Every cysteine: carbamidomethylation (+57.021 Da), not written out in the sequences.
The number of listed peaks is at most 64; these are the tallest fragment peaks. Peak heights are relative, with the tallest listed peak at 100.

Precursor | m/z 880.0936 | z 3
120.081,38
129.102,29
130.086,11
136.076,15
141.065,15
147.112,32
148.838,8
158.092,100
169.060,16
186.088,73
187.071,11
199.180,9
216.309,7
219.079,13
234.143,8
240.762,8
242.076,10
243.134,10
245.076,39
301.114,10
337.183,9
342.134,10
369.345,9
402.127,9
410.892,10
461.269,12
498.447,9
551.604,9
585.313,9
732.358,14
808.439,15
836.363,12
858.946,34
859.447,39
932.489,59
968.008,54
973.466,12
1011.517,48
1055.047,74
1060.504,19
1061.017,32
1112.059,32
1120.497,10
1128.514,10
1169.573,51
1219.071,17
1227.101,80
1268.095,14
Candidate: NADN(deam)NSSAFTALSEERDQLLSQVK 80% / NADNN(deam)SSAFTALSEERDQLLSQVK 5%
Same sequence; the site is what is uncertain.
From protein: Golgin subfamily B member 1 (GOLGB1, Q14789); Location: 731-754; Taxon: Homo sapiens
Matched peaks (best match):
  158.092 a2+
  1227.101 y22++
  1055.047 y19++
  186.088 b2+
  932.489 y16++
  968.008 y17++
  1169.573 y21++
  1011.517 y18++
  859.447 y15++ 13C
  120.081 imm F
  858.946 y15++
  1112.059 y20++
  147.112 y1+
  129.102 y1-H2O+
  169.060 b2-NH3+
  808.439 y14++
  461.269 y4+
  187.071 int. AD
  130.086 y1-NH3+
  301.114 b3+

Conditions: This one is from Homo sapiens. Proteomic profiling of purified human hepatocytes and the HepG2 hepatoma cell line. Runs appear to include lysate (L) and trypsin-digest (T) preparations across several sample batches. Experimental condition: method: Q Exactive, LC-MS/MS. Digestion was done with trypsin. Frag. method: HCD.